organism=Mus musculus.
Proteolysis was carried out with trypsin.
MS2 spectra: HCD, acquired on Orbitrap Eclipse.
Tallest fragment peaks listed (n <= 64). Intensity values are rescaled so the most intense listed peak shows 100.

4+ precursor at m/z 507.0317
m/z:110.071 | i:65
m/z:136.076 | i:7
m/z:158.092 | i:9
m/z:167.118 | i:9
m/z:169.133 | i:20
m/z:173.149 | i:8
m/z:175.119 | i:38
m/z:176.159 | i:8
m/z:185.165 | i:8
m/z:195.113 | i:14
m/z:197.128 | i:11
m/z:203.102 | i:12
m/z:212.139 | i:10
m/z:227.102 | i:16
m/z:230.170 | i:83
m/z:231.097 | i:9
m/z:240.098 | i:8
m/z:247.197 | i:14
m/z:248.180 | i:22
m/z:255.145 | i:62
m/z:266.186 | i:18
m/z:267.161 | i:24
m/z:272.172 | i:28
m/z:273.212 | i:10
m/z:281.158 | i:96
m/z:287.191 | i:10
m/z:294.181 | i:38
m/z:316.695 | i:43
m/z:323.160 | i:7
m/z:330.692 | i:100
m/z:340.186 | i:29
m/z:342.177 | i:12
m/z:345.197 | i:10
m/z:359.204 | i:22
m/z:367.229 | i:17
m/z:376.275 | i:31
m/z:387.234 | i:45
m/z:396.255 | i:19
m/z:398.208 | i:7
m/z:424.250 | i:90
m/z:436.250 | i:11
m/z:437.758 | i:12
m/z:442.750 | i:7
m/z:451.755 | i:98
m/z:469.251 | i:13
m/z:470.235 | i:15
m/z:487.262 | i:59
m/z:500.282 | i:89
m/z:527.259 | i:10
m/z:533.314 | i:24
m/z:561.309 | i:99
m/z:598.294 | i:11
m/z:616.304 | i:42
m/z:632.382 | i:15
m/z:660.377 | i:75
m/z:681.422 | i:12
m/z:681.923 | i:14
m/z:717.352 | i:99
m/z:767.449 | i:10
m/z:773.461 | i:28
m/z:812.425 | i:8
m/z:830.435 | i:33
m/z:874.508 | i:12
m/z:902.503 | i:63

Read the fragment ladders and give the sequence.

Precursor record: m/z 507.0317 | charge 4+ | neutral mass 2024.098 Da.

y ladder from the C-terminus, baseline water + proton = 19.018:
y1 175.119: +156.101 = R
y2 272.172: +97.053 = P
y3 359.204: +87.032 = S
y4 487.262: +128.058 = Q
y5 616.304: +129.042 = E
y6 717.352: +101.048 = T
y7 830.435: +113.083 = L/I
Step from the last y ion to MH+: 1194.67 = an unread stretch

b ions, from the N-terminus, starting at a proton (1.007):
b1 287.191: +286.184 = G with the terminal +229.16
b2 424.250: +137.059 = H
b3 561.309: +137.059 = H
b4 660.377: +99.068 = V
b5 773.461: +113.084 = L/I
b6 902.503: +129.042 = E

The complement of y 830.435 lies 293.17 from b 902.503: possibly H + R (order not shown)

Sequence with mass gaps: [+229.1629]-GHHVLE[gap 293.17]LTEQSPR. L is written for L/I.

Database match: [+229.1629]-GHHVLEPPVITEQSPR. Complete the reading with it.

Gap 293.17 -> PPV (293.174)
Its calculated mass is 2024.101 Da, and the precursor gives 2024.098.

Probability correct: 99%
Marked peaks: [(175.119, "y1"), (272.172, "y2"), (359.204, "y3"), (487.262, "y4"), (616.304, "y5"), (717.352, "y6"), (830.435, "y7"), (287.191, "b1"), (424.250, "b2"), (561.309, "b3"), (281.158, "b3 2+"), (660.377, "b4"), (330.692, "b4 2+"), (773.461, "b5"), (387.234, "b5 2+"), (902.503, "b6"), (451.755, "b6 2+"), (500.282, "b7 2+"), (158.092, "y1-NH3"), (255.145, "y2-NH3"), (342.177, "y3-NH3"), (469.251, "y4-H2O"), (470.235, "y4-NH3"), (598.294, "y5-H2O"), (812.425, "y7-H2O"), (442.750, "b6-H2O 2+"), (396.255, "a2"), (533.314, "a3"), (632.382, "a4"), (874.508, "a6"), (167.118, "internal PP-CO"), (169.133, "internal PV-CO"), (195.113, "internal PP"), (197.128, "internal PV"), (203.102, "internal TE-CO"), (227.102, "internal EP"), (231.097, "internal TE"), (294.181, "internal PPV"), (340.186, "internal LEP"), (110.071, "H immonium"), (230.170, "tag ion")]